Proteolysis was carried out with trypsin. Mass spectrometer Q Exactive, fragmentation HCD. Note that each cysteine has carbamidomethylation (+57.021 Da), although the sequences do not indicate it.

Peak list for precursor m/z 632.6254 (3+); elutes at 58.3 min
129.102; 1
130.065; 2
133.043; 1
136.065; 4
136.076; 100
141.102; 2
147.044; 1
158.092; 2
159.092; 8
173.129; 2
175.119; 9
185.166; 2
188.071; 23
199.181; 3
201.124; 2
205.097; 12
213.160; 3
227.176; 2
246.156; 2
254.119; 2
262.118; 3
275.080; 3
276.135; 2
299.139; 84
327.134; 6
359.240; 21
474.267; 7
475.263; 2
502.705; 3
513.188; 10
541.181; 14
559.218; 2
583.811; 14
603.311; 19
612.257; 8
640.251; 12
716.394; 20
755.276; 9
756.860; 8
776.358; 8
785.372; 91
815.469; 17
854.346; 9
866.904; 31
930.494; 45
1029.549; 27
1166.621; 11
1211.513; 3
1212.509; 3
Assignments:
m/z 175.119: y1 +R
m/z 246.156: y2 +A
m/z 359.240: y3 +L
m/z 474.267: y4 +D
m/z 603.311: y5 +E
m/z 716.394: y6 +I
m/z 815.469: y7 +V
m/z 930.494: y8 +D
m/z 1029.549: y9 +V
m/z 1166.621: y10 +H
m/z 583.811: y10^2+
m/z 756.860: y13^2+ +GCE
m/z 785.372: y14^2+ +G
m/z 866.904: y15^2+ +Y
m/z 327.134: b2 +YY
m/z 158.092: y1-NH3
m/z 776.358: y14-H2O^2+
m/z 299.139: a2
m/z 185.166: internal VI-CO
m/z 213.160: internal VI
m/z 275.080: internal GGC
m/z 133.043: immonium C(cam)
m/z 136.076: immonium Y
Peptide candidates:
  YYGGCEHVDVIEDLAR: firm, 99%
PTMs: only the fixed ones
Formula: C82H122N22O28S
Monoisotopic mass: 1894.8520 Da
Error: +1.3 ppm
Matched intensity: 79%
Bond coverage: 13 of 15
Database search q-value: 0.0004
Measured neutral mass: 1894.854 Da
Residues the ladder does not order: G4-E6